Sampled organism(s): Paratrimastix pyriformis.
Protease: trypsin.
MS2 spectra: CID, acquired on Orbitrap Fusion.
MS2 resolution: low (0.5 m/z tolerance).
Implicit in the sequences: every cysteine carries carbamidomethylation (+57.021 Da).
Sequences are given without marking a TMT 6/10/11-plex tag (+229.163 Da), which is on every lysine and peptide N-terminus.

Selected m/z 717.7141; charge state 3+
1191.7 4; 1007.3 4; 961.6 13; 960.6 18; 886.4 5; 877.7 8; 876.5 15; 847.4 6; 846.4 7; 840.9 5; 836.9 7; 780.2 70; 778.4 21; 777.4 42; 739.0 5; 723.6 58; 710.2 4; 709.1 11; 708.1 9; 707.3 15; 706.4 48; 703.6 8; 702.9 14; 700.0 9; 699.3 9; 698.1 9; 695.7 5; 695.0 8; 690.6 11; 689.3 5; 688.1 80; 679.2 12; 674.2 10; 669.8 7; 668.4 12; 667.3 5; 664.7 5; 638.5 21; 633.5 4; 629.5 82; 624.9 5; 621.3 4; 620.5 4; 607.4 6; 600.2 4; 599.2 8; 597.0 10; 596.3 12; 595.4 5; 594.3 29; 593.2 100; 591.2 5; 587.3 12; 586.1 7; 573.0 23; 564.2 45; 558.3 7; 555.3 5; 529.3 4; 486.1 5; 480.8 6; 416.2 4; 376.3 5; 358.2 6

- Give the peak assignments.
    358.2 b1
  573.0 b8++
  587.3 y11-H2O++
  593.2 y5
  594.3 y5 M+1
  596.3 y11++
  629.5 b9-H2O++
  638.5 b9++
  688.1 b10++
  699.3 b4
  706.4 y6
  707.3 y6 M+1
  723.6 b11++
  777.4 y7
  778.4 y7 M+1
  780.2 b12++
  846.4 b5
  876.5 y8
  877.7 y8 M+1
  960.6 b6
  961.6 b6 M+1
  1191.7 y11

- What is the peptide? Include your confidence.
  QPPFFNPSMVALPASYR, almost certain

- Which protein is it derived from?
  Uncharacterized protein (PAPYR_4673, A0ABQ8UJH8), residues 424 to 440.

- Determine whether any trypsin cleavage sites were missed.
  None were missed.

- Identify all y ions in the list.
  y5, y6, y7, y8 and y11.